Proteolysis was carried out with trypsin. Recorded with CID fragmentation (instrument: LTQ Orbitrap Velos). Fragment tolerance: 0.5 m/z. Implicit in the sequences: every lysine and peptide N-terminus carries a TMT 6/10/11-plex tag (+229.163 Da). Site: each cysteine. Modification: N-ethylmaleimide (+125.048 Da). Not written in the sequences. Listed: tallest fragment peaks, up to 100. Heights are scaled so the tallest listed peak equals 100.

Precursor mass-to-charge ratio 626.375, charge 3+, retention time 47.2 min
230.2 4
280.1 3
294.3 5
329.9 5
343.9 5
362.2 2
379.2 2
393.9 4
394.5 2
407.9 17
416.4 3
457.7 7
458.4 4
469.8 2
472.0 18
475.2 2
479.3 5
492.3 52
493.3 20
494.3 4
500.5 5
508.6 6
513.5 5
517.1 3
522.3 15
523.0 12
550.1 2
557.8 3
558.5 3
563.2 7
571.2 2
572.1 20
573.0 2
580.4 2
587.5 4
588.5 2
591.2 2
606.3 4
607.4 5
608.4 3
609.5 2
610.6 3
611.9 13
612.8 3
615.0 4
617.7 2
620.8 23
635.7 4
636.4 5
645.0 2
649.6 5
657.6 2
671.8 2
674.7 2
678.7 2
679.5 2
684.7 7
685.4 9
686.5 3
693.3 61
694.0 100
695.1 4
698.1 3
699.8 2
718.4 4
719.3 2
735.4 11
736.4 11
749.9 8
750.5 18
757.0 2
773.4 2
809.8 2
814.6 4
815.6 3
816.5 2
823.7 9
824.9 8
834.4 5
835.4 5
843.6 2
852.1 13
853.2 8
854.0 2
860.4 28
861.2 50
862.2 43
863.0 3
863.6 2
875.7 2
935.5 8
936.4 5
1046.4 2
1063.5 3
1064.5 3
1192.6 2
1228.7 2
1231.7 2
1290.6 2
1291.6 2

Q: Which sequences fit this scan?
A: KVQQTVQDLFGR (prob. 99%)

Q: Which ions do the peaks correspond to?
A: 379.2 -> y3 | 492.3 -> y4 | 607.4 -> y5 | 735.4 -> y6 | 834.4 -> y7 | 935.5 -> y8 | 1063.5 -> y9 | 587.5 -> b1 | 814.6 -> b3 | 407.9 -> b3++ | 472.0 -> b4++ | 522.3 -> b5++ | 572.1 -> b6++ | 693.3 -> b8++ | 749.9 -> b9++ | 823.7 -> b10++ | 852.1 -> b11++ | 620.8 -> precursor-H2O+++ | 493.3 -> y4 M+1 | 588.5 -> b1 M+1 | 608.4 -> y5 M+1 | 936.4 -> y8 M+1

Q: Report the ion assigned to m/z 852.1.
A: The signal at m/z 852.1 is annotated b11++: the first 11 residues (KVQQTVQDLFG), charge 2+.

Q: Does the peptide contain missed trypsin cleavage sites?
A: 1 left uncut: after K1.

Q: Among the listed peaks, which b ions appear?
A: b1, b3, b4, b5, b6, b8, b9, b10 and b11.